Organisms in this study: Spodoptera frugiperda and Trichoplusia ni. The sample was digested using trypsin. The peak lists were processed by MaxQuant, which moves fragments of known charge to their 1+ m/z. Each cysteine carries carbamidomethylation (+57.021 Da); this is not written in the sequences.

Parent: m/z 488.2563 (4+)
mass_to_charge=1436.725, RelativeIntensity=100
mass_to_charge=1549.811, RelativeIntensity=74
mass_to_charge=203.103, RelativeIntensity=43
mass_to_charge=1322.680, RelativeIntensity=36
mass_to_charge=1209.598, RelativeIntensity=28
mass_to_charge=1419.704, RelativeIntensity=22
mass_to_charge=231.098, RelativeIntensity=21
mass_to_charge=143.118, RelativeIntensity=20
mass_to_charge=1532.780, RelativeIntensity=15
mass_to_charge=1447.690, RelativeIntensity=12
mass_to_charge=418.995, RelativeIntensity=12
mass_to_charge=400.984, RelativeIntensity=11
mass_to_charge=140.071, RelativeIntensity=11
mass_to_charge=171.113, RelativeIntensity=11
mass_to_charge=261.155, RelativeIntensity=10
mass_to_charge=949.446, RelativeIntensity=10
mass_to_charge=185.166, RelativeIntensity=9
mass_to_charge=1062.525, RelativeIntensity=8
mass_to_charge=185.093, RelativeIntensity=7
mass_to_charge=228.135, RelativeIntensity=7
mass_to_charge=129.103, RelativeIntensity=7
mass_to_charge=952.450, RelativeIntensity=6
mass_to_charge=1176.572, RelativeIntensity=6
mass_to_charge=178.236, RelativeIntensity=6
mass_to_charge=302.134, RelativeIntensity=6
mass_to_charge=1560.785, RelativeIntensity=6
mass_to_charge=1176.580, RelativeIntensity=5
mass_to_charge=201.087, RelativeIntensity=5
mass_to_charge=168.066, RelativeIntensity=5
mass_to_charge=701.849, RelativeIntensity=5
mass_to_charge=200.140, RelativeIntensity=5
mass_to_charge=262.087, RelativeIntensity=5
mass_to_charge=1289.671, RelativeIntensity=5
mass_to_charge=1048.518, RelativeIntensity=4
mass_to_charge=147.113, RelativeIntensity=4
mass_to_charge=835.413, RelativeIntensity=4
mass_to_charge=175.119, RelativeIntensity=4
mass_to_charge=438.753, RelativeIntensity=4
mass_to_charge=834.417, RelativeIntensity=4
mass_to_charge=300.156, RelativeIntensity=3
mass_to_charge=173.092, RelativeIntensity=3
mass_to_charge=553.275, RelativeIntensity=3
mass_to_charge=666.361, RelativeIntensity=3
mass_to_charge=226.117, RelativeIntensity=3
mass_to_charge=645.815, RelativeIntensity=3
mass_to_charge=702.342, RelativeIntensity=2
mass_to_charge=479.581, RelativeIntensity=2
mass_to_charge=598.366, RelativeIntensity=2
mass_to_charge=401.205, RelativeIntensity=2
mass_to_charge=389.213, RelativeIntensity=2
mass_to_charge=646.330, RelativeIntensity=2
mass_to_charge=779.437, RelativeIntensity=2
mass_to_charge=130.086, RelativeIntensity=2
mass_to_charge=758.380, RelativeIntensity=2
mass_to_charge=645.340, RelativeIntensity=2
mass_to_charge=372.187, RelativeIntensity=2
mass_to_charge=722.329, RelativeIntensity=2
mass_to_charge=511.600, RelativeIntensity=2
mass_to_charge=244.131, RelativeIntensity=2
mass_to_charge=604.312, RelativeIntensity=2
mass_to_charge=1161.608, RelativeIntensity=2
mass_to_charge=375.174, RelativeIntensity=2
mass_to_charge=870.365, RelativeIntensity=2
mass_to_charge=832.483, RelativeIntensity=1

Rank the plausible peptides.
1. TEAVINITRPHDDVQNK - confident

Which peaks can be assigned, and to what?
y12: 1436.725
y13: 1549.811
a2: 203.103
y11: 1322.680
y10: 1209.598
y12-NH3: 1419.704
b2: 231.098
AV-CO internal: 143.118
y13-NH3: 1532.780
AV internal: 171.113
y2: 261.155
IN internal: 228.135
y1-H2O: 129.103
y8: 952.450
b3: 302.134
EA internal: 201.087
IN-CO internal: 200.140
y1: 147.113
EAV internal: 300.156
EA-CO internal: 173.092
y12^3: 479.581
b4: 401.205
y3: 389.213
y1-NH3: 130.086
y3-NH3: 372.187
y2-NH3: 244.131

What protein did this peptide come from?
GCS light chain (LOC113494198, A0A7E5VIQ1, Trichoplusia ni), residues 83 to 99.